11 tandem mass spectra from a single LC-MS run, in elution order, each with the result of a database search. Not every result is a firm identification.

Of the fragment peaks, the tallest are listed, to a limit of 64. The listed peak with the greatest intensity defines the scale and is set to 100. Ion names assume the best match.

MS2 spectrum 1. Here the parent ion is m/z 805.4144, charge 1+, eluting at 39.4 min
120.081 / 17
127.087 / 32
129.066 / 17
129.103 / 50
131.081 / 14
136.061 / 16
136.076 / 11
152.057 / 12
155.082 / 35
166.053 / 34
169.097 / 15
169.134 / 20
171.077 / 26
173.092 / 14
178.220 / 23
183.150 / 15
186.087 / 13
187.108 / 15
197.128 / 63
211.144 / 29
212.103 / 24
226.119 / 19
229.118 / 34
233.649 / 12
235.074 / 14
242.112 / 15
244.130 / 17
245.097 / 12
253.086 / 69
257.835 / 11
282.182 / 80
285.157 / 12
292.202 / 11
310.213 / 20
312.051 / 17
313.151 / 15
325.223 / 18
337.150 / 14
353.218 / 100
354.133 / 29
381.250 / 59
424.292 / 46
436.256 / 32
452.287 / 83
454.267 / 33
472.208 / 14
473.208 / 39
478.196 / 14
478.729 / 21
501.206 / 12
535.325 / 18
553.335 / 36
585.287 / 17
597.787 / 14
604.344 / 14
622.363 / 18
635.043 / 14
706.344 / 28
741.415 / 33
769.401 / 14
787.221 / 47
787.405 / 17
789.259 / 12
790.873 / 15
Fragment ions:
166.05 y1
169.13 a2
197.13 b2
226.12 AAT-H2O internal
235.07 y2-H2O
244.13 AAT internal
253.09 y2
282.18 PLA internal
310.21 b3
353.22 PLAA internal
354.13 y3
381.25 b4
424.29 a5
452.29 b5
454.27 PLAAT internal
478.20 y5-H2O
535.33 b6-H2O
553.34 b6
622.36 b7-H2O
706.34 y7
741.42 precursor-CH4SO
787.41 precursor-H2O
ID: VPLAATSM[Oxidation] (very high)
Mods: oxidation on M8; Species: Homo sapiens

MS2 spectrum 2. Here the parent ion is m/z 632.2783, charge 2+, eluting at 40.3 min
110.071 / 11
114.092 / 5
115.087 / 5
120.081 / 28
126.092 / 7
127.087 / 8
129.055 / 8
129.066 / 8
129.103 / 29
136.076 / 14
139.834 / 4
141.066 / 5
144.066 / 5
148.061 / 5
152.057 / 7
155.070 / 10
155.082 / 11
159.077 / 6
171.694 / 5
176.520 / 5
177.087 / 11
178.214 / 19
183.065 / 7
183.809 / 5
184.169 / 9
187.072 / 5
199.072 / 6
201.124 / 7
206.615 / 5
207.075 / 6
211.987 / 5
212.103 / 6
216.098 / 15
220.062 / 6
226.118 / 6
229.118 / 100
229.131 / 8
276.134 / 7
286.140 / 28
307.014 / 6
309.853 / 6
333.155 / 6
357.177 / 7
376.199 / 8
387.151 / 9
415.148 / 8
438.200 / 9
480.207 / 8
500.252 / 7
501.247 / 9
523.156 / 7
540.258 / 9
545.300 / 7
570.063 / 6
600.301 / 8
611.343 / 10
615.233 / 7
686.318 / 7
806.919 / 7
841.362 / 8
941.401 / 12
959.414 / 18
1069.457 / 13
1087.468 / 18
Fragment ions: no assignments
ID: no confident match

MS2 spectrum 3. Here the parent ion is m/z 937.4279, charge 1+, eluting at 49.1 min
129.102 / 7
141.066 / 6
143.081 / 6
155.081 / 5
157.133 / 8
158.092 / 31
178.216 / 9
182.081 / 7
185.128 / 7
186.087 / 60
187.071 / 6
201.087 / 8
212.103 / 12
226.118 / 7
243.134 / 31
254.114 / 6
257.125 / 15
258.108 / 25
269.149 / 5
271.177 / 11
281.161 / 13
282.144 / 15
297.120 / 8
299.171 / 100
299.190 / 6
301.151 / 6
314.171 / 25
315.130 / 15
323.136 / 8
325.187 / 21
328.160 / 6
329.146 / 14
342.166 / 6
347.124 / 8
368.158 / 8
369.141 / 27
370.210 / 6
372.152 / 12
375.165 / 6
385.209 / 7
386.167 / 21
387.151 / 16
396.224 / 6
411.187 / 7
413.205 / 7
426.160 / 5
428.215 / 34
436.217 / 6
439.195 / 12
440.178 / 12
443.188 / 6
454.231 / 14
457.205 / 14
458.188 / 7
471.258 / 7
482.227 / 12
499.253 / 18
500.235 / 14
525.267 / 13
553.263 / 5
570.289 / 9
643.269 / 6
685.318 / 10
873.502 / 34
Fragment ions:
158.09 a2
182.08 y1
186.09 b2
258.11 AAD internal
271.18 a3
299.17 b3
314.17 AIE internal
329.15 AADA internal
385.21 AIEA internal
387.15 EAAD internal
411.19 b4-NH3
428.22 b4
471.26 a5
482.23 b5-NH3
499.25 b5
553.26 b6-NH3
570.29 b6
685.32 b7
ID: NAIEAADAY (high)
Mods: none; Species: Homo sapiens

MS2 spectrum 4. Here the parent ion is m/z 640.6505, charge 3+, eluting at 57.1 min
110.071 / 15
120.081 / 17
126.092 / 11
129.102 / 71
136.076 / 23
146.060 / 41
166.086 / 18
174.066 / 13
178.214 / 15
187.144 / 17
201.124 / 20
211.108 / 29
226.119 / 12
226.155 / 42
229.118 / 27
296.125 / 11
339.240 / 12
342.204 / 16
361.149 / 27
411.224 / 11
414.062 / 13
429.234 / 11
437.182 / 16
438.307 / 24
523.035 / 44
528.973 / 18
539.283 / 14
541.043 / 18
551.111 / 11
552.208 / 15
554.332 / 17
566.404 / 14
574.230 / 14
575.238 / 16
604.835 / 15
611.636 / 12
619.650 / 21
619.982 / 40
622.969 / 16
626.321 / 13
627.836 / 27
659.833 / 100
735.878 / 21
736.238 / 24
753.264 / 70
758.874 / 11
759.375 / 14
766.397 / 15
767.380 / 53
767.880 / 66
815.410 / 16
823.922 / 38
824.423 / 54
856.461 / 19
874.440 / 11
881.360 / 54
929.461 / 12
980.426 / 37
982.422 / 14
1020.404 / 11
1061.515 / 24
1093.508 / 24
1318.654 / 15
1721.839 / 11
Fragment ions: no assignments
ID: unknown

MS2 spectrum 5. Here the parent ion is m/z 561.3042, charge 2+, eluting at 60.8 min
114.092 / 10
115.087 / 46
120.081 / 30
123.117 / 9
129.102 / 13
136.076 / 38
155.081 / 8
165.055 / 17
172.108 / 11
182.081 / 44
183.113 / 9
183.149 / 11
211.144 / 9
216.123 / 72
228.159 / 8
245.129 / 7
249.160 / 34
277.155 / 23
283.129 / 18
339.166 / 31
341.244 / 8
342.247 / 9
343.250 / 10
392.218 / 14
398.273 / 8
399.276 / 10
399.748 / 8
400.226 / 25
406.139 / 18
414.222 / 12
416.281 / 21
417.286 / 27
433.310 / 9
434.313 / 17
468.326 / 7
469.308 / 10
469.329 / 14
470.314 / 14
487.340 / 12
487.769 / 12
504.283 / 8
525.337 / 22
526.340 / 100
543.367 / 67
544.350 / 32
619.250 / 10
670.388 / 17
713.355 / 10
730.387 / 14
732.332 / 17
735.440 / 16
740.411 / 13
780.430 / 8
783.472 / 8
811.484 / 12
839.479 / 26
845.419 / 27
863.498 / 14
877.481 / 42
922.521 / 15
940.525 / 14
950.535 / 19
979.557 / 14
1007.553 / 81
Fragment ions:
120.08 immonium F
136.08 immonium Y
182.08 y1
245.13 b2
283.13 y2
487.77 y8++
740.41 b6
780.43 y6
811.48 a7
839.48 b7
877.48 y7
922.52 b8-H2O
940.53 b8
ID: FPPREIVTY (high)
Mods: none

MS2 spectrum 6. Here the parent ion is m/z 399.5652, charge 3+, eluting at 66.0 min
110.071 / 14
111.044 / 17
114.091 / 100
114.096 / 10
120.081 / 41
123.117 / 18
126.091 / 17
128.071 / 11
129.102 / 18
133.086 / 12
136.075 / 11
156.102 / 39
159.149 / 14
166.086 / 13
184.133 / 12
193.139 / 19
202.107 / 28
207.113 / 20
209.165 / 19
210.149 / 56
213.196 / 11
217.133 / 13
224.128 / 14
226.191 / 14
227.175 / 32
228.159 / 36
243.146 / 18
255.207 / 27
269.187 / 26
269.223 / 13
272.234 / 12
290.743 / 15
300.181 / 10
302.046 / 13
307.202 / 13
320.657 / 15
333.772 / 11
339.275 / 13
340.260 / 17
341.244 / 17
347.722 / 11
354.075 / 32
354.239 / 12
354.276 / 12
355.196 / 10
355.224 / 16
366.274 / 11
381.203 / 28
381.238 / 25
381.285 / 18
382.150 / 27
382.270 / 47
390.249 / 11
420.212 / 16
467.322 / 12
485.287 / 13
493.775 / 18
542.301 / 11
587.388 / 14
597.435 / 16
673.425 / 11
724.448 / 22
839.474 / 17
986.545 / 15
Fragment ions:
110.07 immonium H
114.09 y1-H2O
120.08 immonium F
227.18 y2-H2O
493.78 y8++
542.30 y9++
587.39 y5
724.45 y6
839.47 y7
986.55 y8
ID: LPFDHSRVIL (high)
Mods: none; Species: Homo sapiens

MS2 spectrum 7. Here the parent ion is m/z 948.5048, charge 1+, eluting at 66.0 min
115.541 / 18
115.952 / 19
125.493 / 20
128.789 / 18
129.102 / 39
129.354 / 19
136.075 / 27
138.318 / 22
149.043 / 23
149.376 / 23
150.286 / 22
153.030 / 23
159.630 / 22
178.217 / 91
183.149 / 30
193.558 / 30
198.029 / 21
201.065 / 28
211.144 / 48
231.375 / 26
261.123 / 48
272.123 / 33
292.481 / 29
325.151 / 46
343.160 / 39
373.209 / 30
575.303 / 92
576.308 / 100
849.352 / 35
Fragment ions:
136.08 immonium Y
183.15 a2
211.14 b2
343.16 TGPS internal
373.21 y4
575.30 y6
576.31 b5
ID: IPYTTGPSL (moderate)

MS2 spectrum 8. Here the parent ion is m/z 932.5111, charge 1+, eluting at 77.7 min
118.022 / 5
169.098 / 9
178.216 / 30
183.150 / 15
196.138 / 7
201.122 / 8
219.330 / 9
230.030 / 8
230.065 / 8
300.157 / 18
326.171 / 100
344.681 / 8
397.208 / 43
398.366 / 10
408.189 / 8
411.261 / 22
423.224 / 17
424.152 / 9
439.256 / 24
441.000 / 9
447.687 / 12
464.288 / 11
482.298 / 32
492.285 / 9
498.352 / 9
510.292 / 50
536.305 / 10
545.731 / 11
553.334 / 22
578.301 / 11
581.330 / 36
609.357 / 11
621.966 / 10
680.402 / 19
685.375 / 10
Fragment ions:
169.10 b2
300.16 DLA internal
326.17 PLD internal
397.21 b4
423.22 y4
439.26 PLDL internal
482.30 a5
492.29 b5-H2O
510.29 b5
536.31 y5
553.33 a6
581.33 b6
609.36 PLDLAV internal
680.40 b7
ID: APLDLAVAY (moderate) / PLDLAALYG (very low)
More than one peptide fits the precursor and some of the fragments.

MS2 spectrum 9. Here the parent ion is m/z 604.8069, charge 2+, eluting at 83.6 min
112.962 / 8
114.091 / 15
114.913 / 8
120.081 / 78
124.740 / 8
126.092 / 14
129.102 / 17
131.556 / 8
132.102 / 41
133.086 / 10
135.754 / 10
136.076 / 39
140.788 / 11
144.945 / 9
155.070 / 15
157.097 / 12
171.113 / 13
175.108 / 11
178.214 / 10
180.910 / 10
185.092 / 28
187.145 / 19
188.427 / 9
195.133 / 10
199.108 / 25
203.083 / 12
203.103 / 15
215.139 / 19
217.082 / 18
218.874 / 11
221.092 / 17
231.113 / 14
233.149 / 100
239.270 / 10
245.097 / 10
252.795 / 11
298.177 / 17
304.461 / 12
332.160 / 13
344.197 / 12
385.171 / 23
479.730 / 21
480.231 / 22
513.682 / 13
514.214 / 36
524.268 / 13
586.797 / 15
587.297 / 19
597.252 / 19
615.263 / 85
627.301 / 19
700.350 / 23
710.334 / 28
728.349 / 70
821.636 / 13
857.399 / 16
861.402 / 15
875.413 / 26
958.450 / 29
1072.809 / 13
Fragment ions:
114.09 y1-H2O
120.08 immonium F
132.10 y1
157.10 PS-CO internal
171.11 a2
175.11 TT-CO internal
185.09 PS internal
199.11 b2
203.10 TT internal
215.14 y2-H2O
217.08 SE internal
233.15 y2
385.17 PSEA internal
514.21 PSEAE internal
597.25 b6-H2O
615.26 b6
627.30 PSEAEI internal
700.35 a7
710.33 b7-H2O
728.35 b7
857.40 b8-H2O
875.41 b8
958.45 b9-H2O
ID: TPSEAEIFTTL (very high)
Mods: none; Species: Homo sapiens

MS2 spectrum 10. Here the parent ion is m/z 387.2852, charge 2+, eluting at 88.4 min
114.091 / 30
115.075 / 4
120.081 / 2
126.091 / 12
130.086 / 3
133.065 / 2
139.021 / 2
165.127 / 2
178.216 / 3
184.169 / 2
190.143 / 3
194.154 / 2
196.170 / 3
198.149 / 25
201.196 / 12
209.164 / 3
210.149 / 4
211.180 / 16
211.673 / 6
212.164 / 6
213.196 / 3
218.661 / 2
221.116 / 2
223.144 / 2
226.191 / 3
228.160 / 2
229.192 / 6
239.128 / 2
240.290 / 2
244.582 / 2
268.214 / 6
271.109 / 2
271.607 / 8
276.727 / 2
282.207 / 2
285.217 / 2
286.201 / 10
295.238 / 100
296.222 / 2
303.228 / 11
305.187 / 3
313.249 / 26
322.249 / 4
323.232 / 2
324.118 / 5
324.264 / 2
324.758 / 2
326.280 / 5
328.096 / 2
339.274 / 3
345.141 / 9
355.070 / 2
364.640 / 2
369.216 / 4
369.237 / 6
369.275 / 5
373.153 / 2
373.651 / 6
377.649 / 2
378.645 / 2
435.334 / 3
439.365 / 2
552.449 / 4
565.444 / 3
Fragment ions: no assignments
ID: none found

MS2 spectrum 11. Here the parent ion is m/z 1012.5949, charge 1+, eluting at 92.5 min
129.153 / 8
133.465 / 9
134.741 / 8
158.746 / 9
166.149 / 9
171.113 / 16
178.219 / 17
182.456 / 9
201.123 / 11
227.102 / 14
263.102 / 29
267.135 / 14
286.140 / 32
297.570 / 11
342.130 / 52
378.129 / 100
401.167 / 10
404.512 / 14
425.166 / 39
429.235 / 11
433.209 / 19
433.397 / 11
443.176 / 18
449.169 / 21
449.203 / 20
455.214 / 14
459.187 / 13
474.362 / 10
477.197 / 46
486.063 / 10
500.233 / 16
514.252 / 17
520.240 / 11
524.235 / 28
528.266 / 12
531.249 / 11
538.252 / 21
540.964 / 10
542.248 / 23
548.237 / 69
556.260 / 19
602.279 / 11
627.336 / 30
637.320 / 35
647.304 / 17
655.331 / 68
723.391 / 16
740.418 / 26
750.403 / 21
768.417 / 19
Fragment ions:
227.10 b2
342.13 b3
425.17 b4-H2O
429.24 DTVL internal
443.18 b4
514.25 a5
524.24 b5-H2O
542.25 b5
627.34 a6
637.32 b6-H2O
655.33 b6
740.42 a7
750.40 b7-H2O
768.42 b7
ID: PEDTVLLLL (high)
Mods: none; Species: Homo sapiens

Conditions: The sample comes from Homo sapiens. Experimental condition: extract: HLA-I bound peptides (immunoprecipitation). No protease step here; the peptides were measured undigested. MS2 spectra: HCD, acquired on Orbitrap Fusion Lumos.